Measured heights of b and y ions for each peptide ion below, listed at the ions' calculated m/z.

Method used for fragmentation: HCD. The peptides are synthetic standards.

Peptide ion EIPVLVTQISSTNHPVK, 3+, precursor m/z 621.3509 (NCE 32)
(147.1128, 18) y1
(243.1339, 23) b2
(246.1812, 4) y2
(340.1867, 2) b3
(343.2340, 33) y3
(348.1954, 3) y6^2+
(391.7114, 4) y7^2+
(435.2274, 11) y8^2+
(439.2551, 2) b4
(480.2929, 8) y4
(491.7694, 4) y9^2+
(555.7988, 5) y10^2+
(594.3358, 8) y5
(606.3226, 21) y11^2+
(655.8568, 14) y12^2+
(695.3835, 14) y6
(712.3988, 32) y13^2+
(760.4094, 3) b14^2+
(761.9330, 9) y14^2+
(782.4155, 34) y7
(810.4594, 25) y15^2+
(869.4476, 100) y8
(982.5316, 35) y9
(1110.5902, 11) y10
(1211.6378, 35) y11
(1310.7063, 11) y12
(1423.7904, 6) y13

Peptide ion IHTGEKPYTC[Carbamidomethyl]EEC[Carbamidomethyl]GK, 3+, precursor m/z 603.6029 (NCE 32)
(147.1128, 5) y1
(204.1343, 11) y2
(251.1503, 84) b2
(352.1979, 9) b3
(364.1649, 17) y3
(391.6440, 2) y6^2+
(442.1678, 1) y7^2+
(463.7402, 2) b8^2+
(493.2075, 9) y4
(538.2620, 3) b5
(572.2259, 18) y9^2+
(594.2793, 2) b10^2+
(622.2501, 8) y5
(636.2734, 18) y10^2+
(666.3569, 3) b6
(700.7947, 2) y11^2+
(729.3054, 20) y12^2+
(779.8292, 100) y13^2+
(782.2808, 19) y6
(848.3587, 6) y14^2+
(883.3284, 29) y7
(1046.3917, 12) y8
(1143.4446, 73) y9
(1271.5394, 2) y10

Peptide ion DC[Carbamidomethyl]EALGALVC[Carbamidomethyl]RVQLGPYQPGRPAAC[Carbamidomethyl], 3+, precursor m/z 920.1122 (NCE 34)
(179.0485, 14) y1
(250.0856, 5) y2
(276.0649, 52) b2
(364.6790, 2) y7^2+
(405.1075, 51) b3
(418.1755, 12) y4
(476.1446, 43) b4
(558.7664, 3) y10^2+
(574.2766, 2) y5
(587.2771, 1) y11^2+
(589.2286, 6) b5
(631.2980, 3) y6
(646.2501, 4) b6
(717.2872, 7) b7
(728.3508, 44) y7
(830.3713, 2) b8
(835.4332, 6) y15^2+
(856.4094, 6) y8
(915.4485, 16) y16^2+
(964.9827, 23) y17^2+
(1019.4727, 2) y9
(1021.5248, 27) y18^2+
(1057.0433, 17) y19^2+
(1085.5541, 100) y20^2+
(1116.5255, 10) y10
(1142.0961, 32) y21^2+
(1171.0807, 1) b21^2+
(1173.5470, 13) y11
(1177.6146, 17) y22^2+
(1242.1360, 9) y23^2+
(1286.6310, 3) y12
(1414.6896, 2) y13